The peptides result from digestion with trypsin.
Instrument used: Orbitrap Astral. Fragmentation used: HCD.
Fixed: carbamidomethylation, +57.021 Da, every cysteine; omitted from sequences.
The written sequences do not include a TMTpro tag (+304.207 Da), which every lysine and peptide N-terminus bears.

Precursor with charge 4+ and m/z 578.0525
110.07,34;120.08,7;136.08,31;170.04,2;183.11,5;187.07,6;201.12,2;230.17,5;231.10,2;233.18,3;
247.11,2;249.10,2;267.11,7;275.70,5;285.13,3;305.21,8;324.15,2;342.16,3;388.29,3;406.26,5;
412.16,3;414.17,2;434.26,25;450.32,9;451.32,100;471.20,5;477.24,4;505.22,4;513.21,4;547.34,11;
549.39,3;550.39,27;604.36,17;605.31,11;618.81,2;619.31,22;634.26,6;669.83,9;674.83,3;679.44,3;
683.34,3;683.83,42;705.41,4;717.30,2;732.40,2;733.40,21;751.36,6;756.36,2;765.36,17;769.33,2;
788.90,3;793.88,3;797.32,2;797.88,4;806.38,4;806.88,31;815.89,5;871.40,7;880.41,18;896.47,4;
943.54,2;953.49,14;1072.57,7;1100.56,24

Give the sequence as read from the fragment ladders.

Precursor neutral mass is 2308.181 Da (m/z 578.0525, charge state 4+).

The y ions, taken from the C-terminus, build up from water plus a proton (19.018):
y1 451.32: +432.30 = K(+304.21)
y2 550.39: +99.07 = V
y3 679.44: +129.05 = E
y5 943.54: +264.10 = a gap (could be T + Y, in either order)
y6 1072.57: +129.03 = E
Last y ion to MH+: 1236.62 = a gap, not read here

Starting from a proton (1.007), the b series reads from the N-terminus:
b1 434.26: +433.25 = E with the terminal +304.21
b2 547.34: +113.08 = L/I
b3 604.36: +57.02 = G
b4 733.40: +129.04 = E
b5 896.47: +163.07 = Y
b6 953.49: +57.02 = G
b7 1100.56: +147.07 = F

Joining the ladders at b 1100.56 and y 1072.57: 137.07 = H

Combined: ELGEYGFHE[gap 264.10]EVK. These steps give only the mass of each gap. Read L as L or I.

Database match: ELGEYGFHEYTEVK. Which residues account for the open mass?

- YT: calculated 264.111, observed 264.10
The whole peptide comes to 2308.187 Da, against 2308.181 measured.

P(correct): 0.99
Marked peaks: 110.07 immonium H | 120.08 immonium F | 136.08 immonium Y | 187.07 GE internal | 231.10 TE internal | 249.10 HE-H2O internal | 267.11 HE internal | 275.70 y2(2+) | 285.13 FH internal | 305.21 cleaved tag | 342.16 GFH internal | 406.26 a1 | 414.17 FHE internal | 434.26 b1 | 451.32 y1 | 471.20 GFHE internal | 505.22 YGFH internal | 547.34 b2 | 550.39 y2 | 604.36 b3 | 619.31 b8(2+) | 674.83 b9-H2O(2+) | 679.44 y3 | 683.83 b9(2+) | 705.41 a4 | 733.40 b4 | 756.36 b10-H2O(2+) | 765.36 b10(2+) | 788.90 y10(2+) | 806.88 b11-H2O(2+) | 815.89 b11(2+) | 871.40 b12-H2O(2+) | 880.41 b12(2+) | 896.47 b5 | 943.54 y5 | 953.49 b6 | 1072.57 y6 | 1100.56 b7